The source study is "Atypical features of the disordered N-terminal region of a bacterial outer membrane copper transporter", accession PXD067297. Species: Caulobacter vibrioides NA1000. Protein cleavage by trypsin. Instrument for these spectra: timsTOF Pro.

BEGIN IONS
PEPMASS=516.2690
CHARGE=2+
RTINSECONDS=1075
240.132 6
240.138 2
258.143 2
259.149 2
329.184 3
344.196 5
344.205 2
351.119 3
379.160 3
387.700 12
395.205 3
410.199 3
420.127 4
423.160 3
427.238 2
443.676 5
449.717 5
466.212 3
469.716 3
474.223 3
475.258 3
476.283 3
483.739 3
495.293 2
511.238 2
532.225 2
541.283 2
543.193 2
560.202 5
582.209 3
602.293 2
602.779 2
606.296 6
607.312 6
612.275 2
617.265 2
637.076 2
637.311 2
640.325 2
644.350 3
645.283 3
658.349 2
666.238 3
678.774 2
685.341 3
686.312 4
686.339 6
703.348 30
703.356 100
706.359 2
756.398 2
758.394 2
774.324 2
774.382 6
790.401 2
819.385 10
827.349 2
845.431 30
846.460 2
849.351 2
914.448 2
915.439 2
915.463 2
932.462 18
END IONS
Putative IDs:
- VSAAPMNSVR | 0.99
Modified residues: none; Monoisotopic mass: 1030.5230 Da; Share of listed intensity explained: 55%; Backbone bonds with an ion: 6 of 9; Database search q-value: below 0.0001; From protein: Photosystem II stability/assembly factor-like protein (CCNA_00534, A0A0H3C720); Residues: 310-319; Protein's organism: Caulobacter vibrioides; Measured neutral mass: 1030.523 Da; Order not fixed by the main ion series: N7-R10
Peak identities: 475.258 y4; 606.296 y5; 703.356 y6; 774.382 y7; 387.700 y7²⁺; 845.431 y8; 932.462 y9; 258.143 b3; 329.184 b4; 344.196 y3-NH3; 685.341 y6-H2O; 686.339 y6-NH3; 914.448 y9-H2O; 915.439 y9-NH3; 240.132 b3-H2O